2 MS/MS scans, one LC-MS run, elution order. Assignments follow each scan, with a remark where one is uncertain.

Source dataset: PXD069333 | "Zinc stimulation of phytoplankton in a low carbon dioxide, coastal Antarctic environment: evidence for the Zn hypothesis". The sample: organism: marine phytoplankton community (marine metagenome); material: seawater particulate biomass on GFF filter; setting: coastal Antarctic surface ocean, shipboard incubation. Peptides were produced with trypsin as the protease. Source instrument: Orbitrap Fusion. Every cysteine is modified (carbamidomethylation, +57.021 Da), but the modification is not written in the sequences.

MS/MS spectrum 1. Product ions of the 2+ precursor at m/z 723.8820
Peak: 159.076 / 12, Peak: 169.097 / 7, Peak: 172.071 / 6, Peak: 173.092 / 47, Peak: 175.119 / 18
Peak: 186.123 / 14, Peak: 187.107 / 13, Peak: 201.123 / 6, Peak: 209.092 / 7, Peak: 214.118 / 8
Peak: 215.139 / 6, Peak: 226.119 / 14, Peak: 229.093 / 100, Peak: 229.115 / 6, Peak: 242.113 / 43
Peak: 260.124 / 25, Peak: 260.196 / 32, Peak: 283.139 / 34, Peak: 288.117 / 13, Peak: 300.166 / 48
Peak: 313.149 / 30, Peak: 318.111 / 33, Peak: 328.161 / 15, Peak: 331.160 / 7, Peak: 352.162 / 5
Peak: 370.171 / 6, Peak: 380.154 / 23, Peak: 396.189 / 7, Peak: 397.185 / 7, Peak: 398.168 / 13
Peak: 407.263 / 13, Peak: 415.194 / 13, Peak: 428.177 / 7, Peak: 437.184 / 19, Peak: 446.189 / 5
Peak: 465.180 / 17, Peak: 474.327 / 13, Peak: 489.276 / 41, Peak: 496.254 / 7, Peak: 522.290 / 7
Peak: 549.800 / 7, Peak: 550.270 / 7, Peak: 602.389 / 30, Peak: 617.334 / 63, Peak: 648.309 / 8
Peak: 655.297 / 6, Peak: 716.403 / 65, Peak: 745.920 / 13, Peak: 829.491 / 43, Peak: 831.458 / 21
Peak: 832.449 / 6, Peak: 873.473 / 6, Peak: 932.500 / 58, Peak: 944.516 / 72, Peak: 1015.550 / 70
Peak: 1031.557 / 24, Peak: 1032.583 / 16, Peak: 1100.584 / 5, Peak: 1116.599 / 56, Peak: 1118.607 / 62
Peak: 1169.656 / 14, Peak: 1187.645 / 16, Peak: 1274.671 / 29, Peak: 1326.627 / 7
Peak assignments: 229.093 -> b3, 260.196 -> y2, 300.166 -> a4, 328.161 -> b4, 397.185 -> b5-H2O, 398.168 -> b5-NH3, 415.194 -> b5, 474.327 -> y4, 496.254 -> b6-H2O, 602.389 -> y6, 831.458 -> y8, 932.500 -> y9, 1031.557 -> y10, 1100.584 -> y11-H2O, 1118.607 -> y11
Candidates, best first: {"GGNVSVTNDGATILK selected as M+1": "high, 99%"}

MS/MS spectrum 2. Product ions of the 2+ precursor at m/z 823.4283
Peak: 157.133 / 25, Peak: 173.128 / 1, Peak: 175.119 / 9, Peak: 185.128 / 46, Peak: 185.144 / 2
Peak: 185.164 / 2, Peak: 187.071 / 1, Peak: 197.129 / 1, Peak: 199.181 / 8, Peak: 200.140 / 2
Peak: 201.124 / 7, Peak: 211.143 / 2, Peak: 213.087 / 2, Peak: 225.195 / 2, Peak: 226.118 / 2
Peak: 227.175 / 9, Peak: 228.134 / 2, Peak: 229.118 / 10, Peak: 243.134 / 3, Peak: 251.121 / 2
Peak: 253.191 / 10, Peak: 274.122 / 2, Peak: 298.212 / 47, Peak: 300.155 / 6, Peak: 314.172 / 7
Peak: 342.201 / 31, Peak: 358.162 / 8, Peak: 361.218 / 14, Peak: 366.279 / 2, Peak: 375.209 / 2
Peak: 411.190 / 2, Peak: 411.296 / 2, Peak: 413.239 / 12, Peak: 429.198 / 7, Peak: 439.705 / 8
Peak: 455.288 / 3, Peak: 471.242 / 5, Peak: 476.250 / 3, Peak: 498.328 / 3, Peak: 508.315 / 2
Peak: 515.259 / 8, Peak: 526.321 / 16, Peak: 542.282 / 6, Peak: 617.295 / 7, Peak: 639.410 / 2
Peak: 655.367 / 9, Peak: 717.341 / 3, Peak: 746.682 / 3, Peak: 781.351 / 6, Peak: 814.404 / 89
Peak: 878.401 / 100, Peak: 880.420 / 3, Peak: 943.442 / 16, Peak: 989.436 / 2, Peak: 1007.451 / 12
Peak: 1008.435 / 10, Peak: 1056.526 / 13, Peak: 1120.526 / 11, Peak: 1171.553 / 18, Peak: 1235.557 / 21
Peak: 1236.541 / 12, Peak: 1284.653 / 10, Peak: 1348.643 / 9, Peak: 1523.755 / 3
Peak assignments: none
Candidates, best first: no reliable match